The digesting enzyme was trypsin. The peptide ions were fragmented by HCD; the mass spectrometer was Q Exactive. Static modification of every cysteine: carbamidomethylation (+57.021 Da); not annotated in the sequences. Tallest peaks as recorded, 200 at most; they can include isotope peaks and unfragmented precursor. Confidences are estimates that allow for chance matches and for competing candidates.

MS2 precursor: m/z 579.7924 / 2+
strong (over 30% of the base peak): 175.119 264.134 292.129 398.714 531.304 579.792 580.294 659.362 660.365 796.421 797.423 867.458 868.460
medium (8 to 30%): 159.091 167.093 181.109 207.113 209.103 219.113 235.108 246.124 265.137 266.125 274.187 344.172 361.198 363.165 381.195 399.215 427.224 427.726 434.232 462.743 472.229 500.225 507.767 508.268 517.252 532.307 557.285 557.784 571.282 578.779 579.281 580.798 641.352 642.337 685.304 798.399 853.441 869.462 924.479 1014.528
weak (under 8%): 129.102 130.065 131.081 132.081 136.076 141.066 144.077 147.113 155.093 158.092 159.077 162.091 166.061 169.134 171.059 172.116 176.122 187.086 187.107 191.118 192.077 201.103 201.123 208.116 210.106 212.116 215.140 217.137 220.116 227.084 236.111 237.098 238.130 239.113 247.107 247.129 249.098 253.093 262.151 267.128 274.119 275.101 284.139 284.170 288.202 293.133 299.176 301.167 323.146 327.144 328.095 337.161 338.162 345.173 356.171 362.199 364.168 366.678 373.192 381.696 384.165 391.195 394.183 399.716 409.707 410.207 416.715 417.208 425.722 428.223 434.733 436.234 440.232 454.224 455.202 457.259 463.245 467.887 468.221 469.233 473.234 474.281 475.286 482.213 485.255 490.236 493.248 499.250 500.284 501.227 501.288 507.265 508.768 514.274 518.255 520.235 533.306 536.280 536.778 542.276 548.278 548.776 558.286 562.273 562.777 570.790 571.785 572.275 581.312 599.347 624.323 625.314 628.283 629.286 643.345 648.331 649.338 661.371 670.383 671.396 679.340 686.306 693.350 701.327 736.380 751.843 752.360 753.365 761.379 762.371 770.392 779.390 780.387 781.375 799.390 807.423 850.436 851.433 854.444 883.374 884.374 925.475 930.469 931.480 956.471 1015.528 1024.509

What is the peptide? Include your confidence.
GSFAHQGLWR
Confidence: 99%

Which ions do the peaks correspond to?
y(5) (659.362); a(3) (264.134); y(7) (867.458); y(4) (531.304); y(6) (796.421); precursor(2+) (579.792); precursor(2+) M+1 (580.294); y(7) M+1 (868.460); y(6)(2+) (398.714); y(1) (175.119); b(3) (292.129); y(5) M+1 (660.365); y(6) M+1 (797.423); y(5)-NH3 (642.337); y(4) M+1 (532.307); SF-CO internal (207.113); y(6)(2+) M+1 (399.215); FA internal (219.113); AH internal (209.103); HQ internal (266.125); a(5) (472.229); y(7)(2+) (434.232); immonium W (159.091); y(2) (361.198); b(5) (500.225); y(2)-NH3 (344.172); SF internal (235.108); precursor(2+) M+2 (580.798); a(3) M+1 (265.137); y(8) (1014.528); precursor-NH3(2+) (571.282); y(8)(2+) (507.767); AH-CO internal (181.109); y(7) M+2 (869.462); b(4) (363.165); y(8)(2+) M+1 (508.268); b(7) (685.304); b(6) (628.283); precursor-H2O(2+) (570.790); y(1)-NH3 (158.092); AHQ internal (337.161); precursor-NH3(2+) M+1 (571.785); y(7)(2+) M+1 (434.733); y(6)-NH3 (779.390); y(5)-NH3 M+1 (643.345); y(3) (474.281); b(3) M+1 (293.133); b(3)-H2O (274.119); y(8) M+1 (1015.528); HQG internal (323.146); y(7)-NH3 (850.436); a(5) M+1 (473.234); y(5) M+2 (661.371); b(5) M+1 (501.227); y(7)-NH3(2+) (425.722); AHQG internal (394.183); b(6) M+1 (629.286); HQGL internal (436.234); FA-CO internal (191.118); y(4)-NH3 (514.274); FAH internal (356.171); y(7)-NH3 M+1 (851.433); FA internal M+1 (220.116); HQ-CO internal (238.130); y(2)-NH3 M+1 (345.173); y(6)(2+) M+2 (399.716); y(6)-NH3 M+1 (780.387); b(7) M+1 (686.306); AHQ internal M+1 (338.162); SF-CO internal M+1 (208.116); y(9)-H2O(2+) (542.276); y(8)-NH3(2+) (499.250); y(2) M+1 (362.199); y(3) M+1 (475.286); HQ internal M+1 (267.128); y(4) M+2 (533.306); y(8)(2+) M+2 (508.768); y(1) M+1 (176.122); AH internal M+1 (210.106); y(3)-NH3 (457.259); b(5)-H2O (482.213); b(4) M+1 (364.168); SF internal M+1 (236.111)

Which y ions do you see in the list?
y1, y2, y3, y4, y5, y6, y7 and y8.

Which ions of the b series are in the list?
b3, b4, b5, b6 and b7.

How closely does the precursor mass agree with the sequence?
Calculated m/z: 579.7938; error: -2.4 ppm.

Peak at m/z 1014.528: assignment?
The annotation at m/z 1014.528 is y(8), which stands for the last 8 residues (FAHQGLWR), charge 1+.